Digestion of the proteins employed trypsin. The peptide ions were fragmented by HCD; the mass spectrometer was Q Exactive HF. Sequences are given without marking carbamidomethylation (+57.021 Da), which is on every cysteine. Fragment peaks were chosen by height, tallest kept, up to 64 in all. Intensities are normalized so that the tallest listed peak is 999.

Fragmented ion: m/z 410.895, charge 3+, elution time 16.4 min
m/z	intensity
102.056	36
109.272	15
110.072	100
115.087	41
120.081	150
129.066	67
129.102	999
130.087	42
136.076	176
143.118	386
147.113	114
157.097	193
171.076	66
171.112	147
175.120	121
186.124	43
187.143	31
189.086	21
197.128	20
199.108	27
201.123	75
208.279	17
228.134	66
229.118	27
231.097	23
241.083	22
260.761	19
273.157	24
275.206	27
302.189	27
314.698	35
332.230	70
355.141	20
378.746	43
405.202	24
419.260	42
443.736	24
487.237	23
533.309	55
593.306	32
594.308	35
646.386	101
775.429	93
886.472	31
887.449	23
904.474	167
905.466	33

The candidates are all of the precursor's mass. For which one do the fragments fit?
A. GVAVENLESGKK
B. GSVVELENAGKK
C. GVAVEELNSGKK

Answer: C, GVAVEELNSGKK. How many b and y ions does each candidate match? 8 for A, 3 for B and 10 for C.

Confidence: confident, 99%
Assigned peaks: 102.056 -> Imm-E; 129.102 -> a2; 130.087 -> y1-NH3; 143.118 -> int VA-CO; 147.113 -> y1; 157.097 -> b2; 171.112 -> int VA; 186.124 -> int GK; 201.123 -> int VE-CO; 228.134 -> b3; 229.118 -> int VE; 273.157 -> int SGK; 275.206 -> y2; 332.230 -> y3; 419.260 -> y4; 443.736 -> y8-H2O^2+; 533.309 -> y5; 646.386 -> y6; 775.429 -> y7; 886.472 -> y8-H2O; 887.449 -> y8-NH3; 904.474 -> y8